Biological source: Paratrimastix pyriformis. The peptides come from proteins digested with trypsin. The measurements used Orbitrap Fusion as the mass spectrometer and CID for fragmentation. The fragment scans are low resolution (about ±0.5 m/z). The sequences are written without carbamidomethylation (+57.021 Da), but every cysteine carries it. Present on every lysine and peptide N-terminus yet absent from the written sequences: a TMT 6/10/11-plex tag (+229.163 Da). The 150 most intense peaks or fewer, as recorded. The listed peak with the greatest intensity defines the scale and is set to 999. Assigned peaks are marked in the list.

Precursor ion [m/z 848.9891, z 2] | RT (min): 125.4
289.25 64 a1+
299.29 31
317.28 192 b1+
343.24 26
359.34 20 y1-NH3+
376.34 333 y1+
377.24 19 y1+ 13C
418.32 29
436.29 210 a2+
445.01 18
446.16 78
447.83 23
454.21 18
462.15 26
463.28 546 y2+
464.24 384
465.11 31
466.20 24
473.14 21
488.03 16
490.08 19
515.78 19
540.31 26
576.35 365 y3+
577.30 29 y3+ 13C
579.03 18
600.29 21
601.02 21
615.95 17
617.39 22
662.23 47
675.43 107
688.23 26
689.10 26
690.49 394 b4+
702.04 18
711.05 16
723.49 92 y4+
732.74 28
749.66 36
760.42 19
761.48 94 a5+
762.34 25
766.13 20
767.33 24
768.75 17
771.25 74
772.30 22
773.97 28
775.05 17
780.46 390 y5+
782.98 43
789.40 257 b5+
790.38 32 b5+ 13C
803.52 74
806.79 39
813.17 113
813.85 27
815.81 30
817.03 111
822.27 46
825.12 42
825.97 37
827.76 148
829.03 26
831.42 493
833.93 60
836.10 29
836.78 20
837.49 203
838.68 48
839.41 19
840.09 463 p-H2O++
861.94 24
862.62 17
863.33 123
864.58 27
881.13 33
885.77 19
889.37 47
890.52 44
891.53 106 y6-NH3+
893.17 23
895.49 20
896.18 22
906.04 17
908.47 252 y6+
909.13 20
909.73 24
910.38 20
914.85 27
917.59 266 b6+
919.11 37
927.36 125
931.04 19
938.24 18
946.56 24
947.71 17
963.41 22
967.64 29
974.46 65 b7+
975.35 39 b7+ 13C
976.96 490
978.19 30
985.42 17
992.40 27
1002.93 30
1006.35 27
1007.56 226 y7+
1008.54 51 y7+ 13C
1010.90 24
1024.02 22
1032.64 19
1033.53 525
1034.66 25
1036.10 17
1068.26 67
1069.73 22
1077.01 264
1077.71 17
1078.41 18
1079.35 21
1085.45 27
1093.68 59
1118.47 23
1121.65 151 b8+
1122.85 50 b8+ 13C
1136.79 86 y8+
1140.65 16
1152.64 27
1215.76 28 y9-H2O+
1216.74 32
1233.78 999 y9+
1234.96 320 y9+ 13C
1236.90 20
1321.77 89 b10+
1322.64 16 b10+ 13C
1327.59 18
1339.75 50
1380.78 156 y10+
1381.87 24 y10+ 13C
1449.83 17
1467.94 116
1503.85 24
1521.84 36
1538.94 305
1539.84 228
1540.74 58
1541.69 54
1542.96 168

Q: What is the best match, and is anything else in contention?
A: SFPEVQGFLSK
Estimated probability: 99%